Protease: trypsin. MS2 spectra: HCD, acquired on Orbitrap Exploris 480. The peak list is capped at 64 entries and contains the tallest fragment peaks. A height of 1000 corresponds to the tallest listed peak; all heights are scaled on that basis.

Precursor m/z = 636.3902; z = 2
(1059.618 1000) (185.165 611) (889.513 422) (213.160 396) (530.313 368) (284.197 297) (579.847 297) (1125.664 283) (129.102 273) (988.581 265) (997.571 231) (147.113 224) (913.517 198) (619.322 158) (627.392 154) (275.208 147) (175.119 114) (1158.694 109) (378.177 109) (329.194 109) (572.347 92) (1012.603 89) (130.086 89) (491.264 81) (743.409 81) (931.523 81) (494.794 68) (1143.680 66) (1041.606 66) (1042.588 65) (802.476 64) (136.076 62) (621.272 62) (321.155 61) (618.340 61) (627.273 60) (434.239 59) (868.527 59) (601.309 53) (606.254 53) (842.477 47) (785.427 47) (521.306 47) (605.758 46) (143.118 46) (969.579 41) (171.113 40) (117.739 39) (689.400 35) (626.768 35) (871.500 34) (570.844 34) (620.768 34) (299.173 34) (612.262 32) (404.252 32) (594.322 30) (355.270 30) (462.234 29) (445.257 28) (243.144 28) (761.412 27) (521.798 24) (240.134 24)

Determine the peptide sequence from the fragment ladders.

With a charge of 2+, the precursor at m/z 636.3902 amounts to 1270.766 Da as a neutral molecule.

The y series is read from the C-terminus and starts from water plus a proton (19.018):
y1 147.113: +128.095 = K
y2 275.208: +128.095 = K
y3 404.252: +129.044 = E
y5 689.400: +285.148 = perhaps E + R, or V + W (order unknown)
y6 802.476: +113.076 = L/I
y7 889.513: +87.037 = S
y8 988.581: +99.068 = V
y9 1059.618: +71.037 = A
y10 1158.694: +99.076 = V
Subtracting the last y ion from MH+: 113.08 = L/I

Here is the b series, read from the N-terminus and starting from a proton (1.007):
b2 213.160: +212.153 = perhaps L/I + V (order unknown)
b3 284.197: +71.037 = A
b(n) 868.527: +584.330 = a stretch of undetermined residues
b(n) 997.571: +129.044 = E
b(n) 1125.664: +128.093 = K
Subtract the last b ion from the whole peptide (MH+, less water): 128.10 = K

What the steps support is LVAVSL<gap 285.148>EKK; they leave the rest open. L stands for leucine or isoleucine, which have the same mass.

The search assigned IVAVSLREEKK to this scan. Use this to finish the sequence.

RE weighs 285.144, for the gap of 285.148.
Its calculated mass is 1270.761 Da, and the precursor gives 1270.766.

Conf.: near certain
Ions assigned:
147.113 y1+
275.208 y2+
404.252 y3+
689.400 y5+
802.476 y6+
889.513 y7+
445.257 y7++
988.581 y8+
494.794 y8++
1059.618 y9+
530.313 y9++
1158.694 y10+
579.847 y10++
213.160 b2+
284.197 b3+
868.527 b8+
997.571 b9+
1125.664 b10+
129.102 y1-H2O+
130.086 y1-NH3+
871.500 y7-H2O+
1041.606 y9-H2O+
1042.588 y9-NH3+
521.306 y9-H2O++
521.798 y9-NH3++
570.844 y10-H2O++
185.165 a2+
969.579 a9+
143.118 int. VA-CO
171.113 int. VA